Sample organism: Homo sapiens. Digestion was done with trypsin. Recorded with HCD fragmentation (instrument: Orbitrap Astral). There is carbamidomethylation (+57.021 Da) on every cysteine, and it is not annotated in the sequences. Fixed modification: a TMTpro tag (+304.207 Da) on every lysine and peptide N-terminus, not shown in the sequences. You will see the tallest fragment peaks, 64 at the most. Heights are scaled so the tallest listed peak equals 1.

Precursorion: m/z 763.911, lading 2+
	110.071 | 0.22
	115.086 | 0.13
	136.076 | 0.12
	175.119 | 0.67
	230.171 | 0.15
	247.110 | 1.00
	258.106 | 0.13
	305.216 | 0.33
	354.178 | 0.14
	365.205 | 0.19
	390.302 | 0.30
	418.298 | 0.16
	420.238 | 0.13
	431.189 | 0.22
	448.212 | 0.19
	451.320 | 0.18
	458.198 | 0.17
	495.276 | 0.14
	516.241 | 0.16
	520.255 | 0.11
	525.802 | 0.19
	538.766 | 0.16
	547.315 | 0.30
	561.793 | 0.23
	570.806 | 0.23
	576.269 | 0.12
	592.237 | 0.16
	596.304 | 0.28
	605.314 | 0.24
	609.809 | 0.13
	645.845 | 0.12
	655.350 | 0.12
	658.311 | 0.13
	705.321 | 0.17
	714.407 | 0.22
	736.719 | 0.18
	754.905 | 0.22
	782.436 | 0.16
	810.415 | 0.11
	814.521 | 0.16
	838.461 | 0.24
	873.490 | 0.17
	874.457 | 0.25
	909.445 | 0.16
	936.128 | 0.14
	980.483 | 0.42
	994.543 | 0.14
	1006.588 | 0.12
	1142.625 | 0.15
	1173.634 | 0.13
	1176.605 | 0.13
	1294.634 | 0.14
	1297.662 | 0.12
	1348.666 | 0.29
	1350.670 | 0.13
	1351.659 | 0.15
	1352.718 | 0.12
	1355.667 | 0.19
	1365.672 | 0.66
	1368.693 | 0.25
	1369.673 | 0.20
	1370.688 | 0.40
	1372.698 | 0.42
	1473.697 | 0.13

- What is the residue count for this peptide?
  11 residues in total.

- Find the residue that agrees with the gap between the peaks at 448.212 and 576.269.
  The observed gap, 128.057, agrees with the residue mass of glutamine (Q), 128.059.

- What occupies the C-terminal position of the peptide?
  R = arginine.

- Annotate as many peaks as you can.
  175.119 is y1, 448.212 is y4, 576.269 is y5, 909.445 is y8, 980.483 is y9, 418.298 is b1, 838.461 is b5, 1352.718 is b10, 431.189 is y4-NH3, 390.302 is a1, 754.905 is parent-H2O++, 258.106 is internal EAG, 136.076 is imm. Y, 305.216 is tag ion

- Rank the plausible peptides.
  1. IEAGYIQTGDR	0.99

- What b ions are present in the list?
  b1, b5 and b10.

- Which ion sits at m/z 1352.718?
  What appears at m/z 1352.718 is b10, namely the first 10 residues (IEAGYIQTGD), charge 1+.

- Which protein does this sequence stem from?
  HBS1-like protein (HBS1L, Q9Y450), residues 509 to 519.